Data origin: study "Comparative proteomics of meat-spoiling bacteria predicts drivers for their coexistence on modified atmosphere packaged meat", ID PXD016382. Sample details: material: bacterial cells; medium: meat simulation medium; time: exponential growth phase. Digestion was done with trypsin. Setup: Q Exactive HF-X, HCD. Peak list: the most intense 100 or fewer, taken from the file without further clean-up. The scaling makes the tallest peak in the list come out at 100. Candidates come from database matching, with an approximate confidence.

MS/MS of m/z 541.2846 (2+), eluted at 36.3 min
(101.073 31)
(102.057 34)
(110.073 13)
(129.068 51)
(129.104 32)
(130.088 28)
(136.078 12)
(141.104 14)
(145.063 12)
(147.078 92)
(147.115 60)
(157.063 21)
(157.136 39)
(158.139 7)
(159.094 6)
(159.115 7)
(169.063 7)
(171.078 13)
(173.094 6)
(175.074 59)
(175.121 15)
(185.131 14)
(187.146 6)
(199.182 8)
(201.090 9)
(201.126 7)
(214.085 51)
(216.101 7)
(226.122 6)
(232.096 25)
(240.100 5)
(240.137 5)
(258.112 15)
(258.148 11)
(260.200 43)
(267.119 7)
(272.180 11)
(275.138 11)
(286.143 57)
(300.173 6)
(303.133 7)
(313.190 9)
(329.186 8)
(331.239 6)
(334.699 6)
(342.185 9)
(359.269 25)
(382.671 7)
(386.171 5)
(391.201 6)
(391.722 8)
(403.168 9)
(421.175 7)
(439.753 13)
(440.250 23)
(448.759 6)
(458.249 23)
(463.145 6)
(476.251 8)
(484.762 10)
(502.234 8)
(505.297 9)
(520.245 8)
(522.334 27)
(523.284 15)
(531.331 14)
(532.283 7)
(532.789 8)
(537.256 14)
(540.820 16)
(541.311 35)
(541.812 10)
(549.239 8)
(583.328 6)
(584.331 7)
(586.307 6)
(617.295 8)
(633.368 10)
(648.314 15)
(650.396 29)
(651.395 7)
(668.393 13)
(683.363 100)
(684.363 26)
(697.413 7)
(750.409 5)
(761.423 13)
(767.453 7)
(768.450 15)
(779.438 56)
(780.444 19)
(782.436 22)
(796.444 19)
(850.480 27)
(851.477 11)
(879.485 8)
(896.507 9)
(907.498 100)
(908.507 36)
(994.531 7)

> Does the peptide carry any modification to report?
No, none to report.

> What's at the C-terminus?
Lysine (K)

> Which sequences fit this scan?
SSGAEQYVLK
Estimated confidence: 0.99

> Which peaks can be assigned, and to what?
mz,ion
907.498,y8
147.078,a2
147.115,y1
175.074,b2
779.438,y6
214.085,b3-18
129.068,GA internal
260.200,y2
908.507,y8 isotope
102.057,imm(E)
129.104,y1-18
101.073,imm(Q)
650.396,y5
130.088,y1-17
850.480,y7
522.334,y4
232.096,b3
359.269,y3
157.063,b2-18
780.444,y6 isotope
258.112,EQ internal
761.423,y6-18
145.063,SG internal
136.078,imm(Y)
275.138,a4
851.477,y7 isotope
633.368,y5-17
201.090,AE internal
403.168,EQY-18 internal
520.245,EQYV internal
532.789,prec-18^2+ isotope
421.175,EQY internal
651.395,y5 isotope
216.101,SGA internal
994.531,y9
532.283,prec-18^2+
303.133,b4
391.201,QYV internal
173.094,AE-28 internal
386.171,GAEQ internal
240.100,EQ-18 internal

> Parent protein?
Multidrug resistance ABC transporter ATP-binding and permease protein (KIJ12_05380, A0A9Q3XT54, Leuconostoc gasicomitatum), residues 230 to 239; it is shared, with other genes numbering 1.

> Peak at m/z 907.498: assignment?
The ion y8 gives the peak at m/z 907.498; it corresponds to the last 8 residues (GAEQYVLK), charge 1+.

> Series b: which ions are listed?
b2, b3 and b4.